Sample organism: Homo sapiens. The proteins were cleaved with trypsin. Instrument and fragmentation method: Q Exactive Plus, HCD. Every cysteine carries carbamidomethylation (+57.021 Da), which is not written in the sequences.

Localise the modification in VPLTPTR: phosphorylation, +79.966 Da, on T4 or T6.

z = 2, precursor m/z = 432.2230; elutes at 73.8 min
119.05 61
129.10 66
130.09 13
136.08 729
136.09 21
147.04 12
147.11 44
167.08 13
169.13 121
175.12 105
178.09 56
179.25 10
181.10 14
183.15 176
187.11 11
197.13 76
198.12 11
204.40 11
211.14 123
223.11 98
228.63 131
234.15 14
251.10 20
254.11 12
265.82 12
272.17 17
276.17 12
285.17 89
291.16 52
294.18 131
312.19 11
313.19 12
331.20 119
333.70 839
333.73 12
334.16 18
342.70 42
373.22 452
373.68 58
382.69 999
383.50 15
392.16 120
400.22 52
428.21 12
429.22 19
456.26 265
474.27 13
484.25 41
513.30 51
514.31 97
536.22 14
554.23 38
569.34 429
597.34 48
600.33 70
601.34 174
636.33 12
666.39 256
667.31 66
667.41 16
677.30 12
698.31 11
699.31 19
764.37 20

The peptide is VPLT(+79.97)PTR, with the modification on T4. The fragment evidence, y(2)+ at 276.17 and y(3)+ at 373.22, agrees with T4 but not with T6.

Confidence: 99%
What each peak is:
a(2)+	169.13
y(1)+	175.12
internal PL-CO	183.15
b(2)+	197.13
internal PL	211.14
y(4)-H3PO4++	228.63
y(2)+	276.17
y(5)-H3PO4++	285.17
y(6)-H3PO4++	333.70
y(5)++	334.16
y(3)+	373.22
y(6)-H2O++	373.68
y(6)++	382.69
internal PLT(+79.97)	392.16
y(4)-H3PO4+	456.26
y(4)-H2O+	536.22
y(4)+	554.23
y(5)-H3PO4+	569.34
y(6)-H3PO4+	666.39
y(5)+	667.31
y(6)+	764.37